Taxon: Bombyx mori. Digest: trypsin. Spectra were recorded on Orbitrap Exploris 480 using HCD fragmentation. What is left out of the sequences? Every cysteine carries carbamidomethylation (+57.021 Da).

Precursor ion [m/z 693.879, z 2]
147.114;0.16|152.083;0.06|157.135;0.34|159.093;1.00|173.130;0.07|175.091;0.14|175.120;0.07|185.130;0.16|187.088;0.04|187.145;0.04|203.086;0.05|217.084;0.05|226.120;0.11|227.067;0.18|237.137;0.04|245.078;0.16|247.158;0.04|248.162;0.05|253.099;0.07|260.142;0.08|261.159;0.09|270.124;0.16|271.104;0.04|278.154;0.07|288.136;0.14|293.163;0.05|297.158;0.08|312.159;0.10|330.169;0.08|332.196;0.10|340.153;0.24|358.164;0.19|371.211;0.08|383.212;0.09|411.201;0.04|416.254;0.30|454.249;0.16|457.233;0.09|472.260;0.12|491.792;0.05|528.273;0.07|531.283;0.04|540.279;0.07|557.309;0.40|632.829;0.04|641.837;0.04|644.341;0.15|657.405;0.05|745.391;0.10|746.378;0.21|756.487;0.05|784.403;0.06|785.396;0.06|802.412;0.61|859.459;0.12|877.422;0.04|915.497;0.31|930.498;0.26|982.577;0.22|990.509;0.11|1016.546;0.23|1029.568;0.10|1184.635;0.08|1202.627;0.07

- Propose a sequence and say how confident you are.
  - AIWTLGTSPQANK (very high, 99%)

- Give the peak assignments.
  147.114 [y1] | 261.159 [y2] | 332.196 [y3] | 557.309 [y5] | 644.341 [y6] | 745.391 [y7] | 802.412 [y8] | 915.497 [y9] | 1016.546 [y10] | 1202.627 [y11] | 185.130 [b2] | 371.211 [b3] | 472.260 [b4] | 540.279 [y5-NH3] | 784.403 [y8-H2O] | 454.249 [b4-H2O] | 157.135 [a2] | 226.120 [internal PQ] | 260.142 [internal WT-CO] | 270.124 [internal WT-H2O] | 288.136 [internal WT] | 297.158 [internal PQA] | 411.201 [internal PQAN] | 159.093 [immonium W]

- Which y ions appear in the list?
  y1, y2, y3, y5, y6, y7, y8, y9, y10 and y11.

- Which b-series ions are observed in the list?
  b2, b3 and b4.

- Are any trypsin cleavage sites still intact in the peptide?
  It has none.

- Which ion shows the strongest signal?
  The signal at m/z 159.093 corresponds to immonium W, namely the immonium ion of tryptophan.